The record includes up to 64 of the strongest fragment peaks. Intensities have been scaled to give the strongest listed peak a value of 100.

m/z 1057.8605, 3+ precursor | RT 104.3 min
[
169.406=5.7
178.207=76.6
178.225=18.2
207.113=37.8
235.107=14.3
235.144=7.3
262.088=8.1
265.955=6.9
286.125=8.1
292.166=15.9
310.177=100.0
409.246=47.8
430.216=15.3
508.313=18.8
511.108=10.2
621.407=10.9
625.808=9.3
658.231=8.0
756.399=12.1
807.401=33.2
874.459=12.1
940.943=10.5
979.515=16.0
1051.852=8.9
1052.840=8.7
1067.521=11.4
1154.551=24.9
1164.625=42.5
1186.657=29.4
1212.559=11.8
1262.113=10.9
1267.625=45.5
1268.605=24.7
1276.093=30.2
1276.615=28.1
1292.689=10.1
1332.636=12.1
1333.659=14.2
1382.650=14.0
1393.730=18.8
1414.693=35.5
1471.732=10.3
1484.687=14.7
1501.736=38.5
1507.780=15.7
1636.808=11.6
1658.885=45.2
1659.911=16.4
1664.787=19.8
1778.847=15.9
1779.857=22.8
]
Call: AYTDLSRPYSLFSYNTQGKDNELVVYK [99%]
Modifications: none | Mass error: +1.1 ppm | Matched intensity: 61% | Bond coverage: 16 of 26 | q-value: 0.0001 | Organism: Macaca mulatta | Neutral mass: 3170.560 Da
What each peak is:
[
169.406=5.7 = n/a
178.207=76.6 = n/a
178.225=18.2 = n/a
207.113=37.8 = a2
235.107=14.3 = b2
235.144=7.3 = n/a
262.088=8.1 = n/a
265.955=6.9 = n/a
286.125=8.1 = n/a
292.166=15.9 = y2-H2O
310.177=100.0 = y2
409.246=47.8 = y3
430.216=15.3 = n/a
508.313=18.8 = y4
511.108=10.2 = n/a
621.407=10.9 = y5
625.808=9.3 = b11-NH3^2
658.231=8.0 = n/a
756.399=12.1 = n/a
807.401=33.2 = b7
874.459=12.1 = n/a
940.943=10.5 = n/a
979.515=16.0 = y8
1051.852=8.9 = precursor-H2O^3
1052.840=8.7 = n/a
1067.521=11.4 = b9
1154.551=24.9 = b10
1164.625=42.5 = y10
1186.657=29.4 = n/a
1212.559=11.8 = n/a
1262.113=10.9 = n/a
1267.625=45.5 = b11
1268.605=24.7 = n/a
1276.093=30.2 = b22^2
1276.615=28.1 = n/a
1292.689=10.1 = y11
1332.636=12.1 = b23^2
1333.659=14.2 = n/a
1382.650=14.0 = n/a
1393.730=18.8 = y12
1414.693=35.5 = b12
1471.732=10.3 = n/a
1484.687=14.7 = n/a
1501.736=38.5 = b13
1507.780=15.7 = y13
1636.808=11.6 = a14
1658.885=45.2 = n/a
1659.911=16.4 = n/a
1664.787=19.8 = b14
1778.847=15.9 = b15
1779.857=22.8 = b15 M+1
]

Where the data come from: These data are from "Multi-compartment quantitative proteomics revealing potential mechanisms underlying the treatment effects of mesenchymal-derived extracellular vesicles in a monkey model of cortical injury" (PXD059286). This one is from Macaca mulatta. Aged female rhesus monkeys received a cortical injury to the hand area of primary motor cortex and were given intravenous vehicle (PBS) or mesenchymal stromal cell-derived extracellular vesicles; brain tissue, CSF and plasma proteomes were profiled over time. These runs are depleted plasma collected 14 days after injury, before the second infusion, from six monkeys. Recorded for this sample: material: depleted plasma; health: cortical injury of primary motor cortex; time: 14 days after injury (before second infusion). Protein cleavage by trypsin. Instrument: Orbitrap Fusion Lumos, HCD.